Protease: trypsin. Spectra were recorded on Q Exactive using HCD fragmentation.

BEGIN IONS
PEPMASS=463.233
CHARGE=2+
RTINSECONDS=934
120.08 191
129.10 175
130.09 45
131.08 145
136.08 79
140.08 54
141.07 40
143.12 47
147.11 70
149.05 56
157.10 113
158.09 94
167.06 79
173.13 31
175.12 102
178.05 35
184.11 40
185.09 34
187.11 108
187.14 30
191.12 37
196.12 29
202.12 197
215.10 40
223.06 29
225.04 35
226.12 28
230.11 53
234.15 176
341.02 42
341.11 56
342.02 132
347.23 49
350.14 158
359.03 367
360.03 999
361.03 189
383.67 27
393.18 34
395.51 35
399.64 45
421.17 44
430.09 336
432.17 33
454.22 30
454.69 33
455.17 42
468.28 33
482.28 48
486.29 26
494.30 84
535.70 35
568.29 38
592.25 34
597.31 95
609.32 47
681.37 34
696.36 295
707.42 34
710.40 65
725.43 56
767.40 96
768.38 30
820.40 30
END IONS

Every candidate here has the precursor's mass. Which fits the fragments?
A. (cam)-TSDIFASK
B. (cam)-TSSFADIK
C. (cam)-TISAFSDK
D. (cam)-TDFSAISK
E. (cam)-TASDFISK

(cam)-TASDFISK, choice E. The counts of b and y ions that match are 3 for A, 2 for B, 2 for C, 5 for D and 9 for E.

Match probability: 85%
Fragment assignments: 147.11 [y1]; 234.15 [y2]; 347.23 [y3]; 494.30 [y4]; 609.32 [y5]; 696.36 [y6]; 767.40 [y7]; 230.11 [b2]; 432.17 [b4]; 129.10 [y1-H2O]; 130.09 [y1-NH3]; 131.08 [a1]; 202.12 [a2]; 350.14 [internal-SDF]; 421.17 [internal-ASDF]; 120.08 [imm(F)]